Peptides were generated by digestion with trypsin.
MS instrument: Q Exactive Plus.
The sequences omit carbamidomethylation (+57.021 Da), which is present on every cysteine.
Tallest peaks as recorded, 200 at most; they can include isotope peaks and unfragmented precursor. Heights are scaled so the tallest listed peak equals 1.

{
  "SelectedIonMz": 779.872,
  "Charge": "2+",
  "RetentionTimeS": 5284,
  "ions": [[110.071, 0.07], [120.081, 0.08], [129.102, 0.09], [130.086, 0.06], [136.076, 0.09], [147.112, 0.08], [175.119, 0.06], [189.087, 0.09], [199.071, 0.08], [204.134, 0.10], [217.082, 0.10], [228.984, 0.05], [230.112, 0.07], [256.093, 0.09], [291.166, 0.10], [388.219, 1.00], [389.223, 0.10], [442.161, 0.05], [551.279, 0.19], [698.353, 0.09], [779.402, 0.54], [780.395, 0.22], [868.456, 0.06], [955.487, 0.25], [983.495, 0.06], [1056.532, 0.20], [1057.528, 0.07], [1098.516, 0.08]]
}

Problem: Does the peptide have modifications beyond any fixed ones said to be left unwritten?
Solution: Negative.

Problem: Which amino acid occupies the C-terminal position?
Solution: That is lysine (K).

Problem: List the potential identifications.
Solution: DTGTQTSGLFYPSGK [high, 99%]

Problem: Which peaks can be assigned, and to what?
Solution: 120.08 [imm. F] | 129.10 [y_1-H2O] | 130.09 [y_1-NH3] | 136.08 [imm. Y] | 147.11 [y_1] | 189.09 [a_2] | 199.07 [b_2-H2O] | 204.13 [y_2] | 217.08 [b_2] | 230.11 [TQ internal] | 256.09 [b_3-H2O] | 291.17 [y_3] | 388.22 [y_4] | 389.22 [y_4 isotope] | 551.28 [y_5] | 698.35 [y_6] | 868.46 [y_8] | 955.49 [y_9] | 1056.53 [y_10] | 1057.53 [y_10 isotope]

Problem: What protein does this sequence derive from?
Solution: Double zinc ribbon and ankyrin repeat-containing protein 1 (Dzank1, Q8C008), residues 456 to 470.

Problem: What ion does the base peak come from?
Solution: Assignment for m/z 388.219: y_4, i.e. the last 4 residues (PSGK), charge 1+.

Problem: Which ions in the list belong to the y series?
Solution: y1, y2, y3, y4, y5, y6, y8, y9 and y10.